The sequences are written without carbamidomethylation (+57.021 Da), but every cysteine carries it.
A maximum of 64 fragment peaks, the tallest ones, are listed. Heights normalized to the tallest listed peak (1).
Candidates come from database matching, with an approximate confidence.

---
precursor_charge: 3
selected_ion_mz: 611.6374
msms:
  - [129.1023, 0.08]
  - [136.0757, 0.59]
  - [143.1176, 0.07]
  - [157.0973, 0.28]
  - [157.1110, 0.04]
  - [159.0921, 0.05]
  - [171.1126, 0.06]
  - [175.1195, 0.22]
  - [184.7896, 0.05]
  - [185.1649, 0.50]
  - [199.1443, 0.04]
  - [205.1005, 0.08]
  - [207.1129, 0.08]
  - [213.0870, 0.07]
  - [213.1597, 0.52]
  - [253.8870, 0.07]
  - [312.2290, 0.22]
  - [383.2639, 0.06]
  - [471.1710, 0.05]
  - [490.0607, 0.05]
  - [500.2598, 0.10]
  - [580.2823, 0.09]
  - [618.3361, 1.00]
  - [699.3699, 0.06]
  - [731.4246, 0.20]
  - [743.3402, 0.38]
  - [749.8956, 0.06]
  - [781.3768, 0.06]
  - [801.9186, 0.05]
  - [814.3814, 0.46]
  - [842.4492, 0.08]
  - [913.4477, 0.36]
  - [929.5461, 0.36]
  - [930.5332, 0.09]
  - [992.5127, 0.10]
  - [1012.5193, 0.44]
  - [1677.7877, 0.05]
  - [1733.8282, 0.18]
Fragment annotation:
y1: 175.1195
y5: 618.3361
y6: 731.4246
y15: 1733.8282
b2: 157.0973
b7: 699.3699
y7-NH3: 842.4492
a2: 129.1023
Best candidate: VGDGKIECDQIGCLLR (0.90)
Formula: C75H129N23O26S2
Precursor mass error: -0.9 ppm
Explained intensity: 29%
Bonds covered: 6 of 15
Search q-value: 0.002
Protein: EF-hand domain-containing protein (NEMVEDRAFT_v1g177611, A7RGK2)
Protein positions: 22-37
Precursor neutral mass: 1831.890 Da
Residues the ladder does not order: D3-E7, C8-Q10, G12-L15

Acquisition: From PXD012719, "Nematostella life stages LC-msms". Sample from Nematostella vectensis. The digestion used trypsin. MS used: Q Exactive. The software merged each recognised isotope cluster into one peak at charge 1.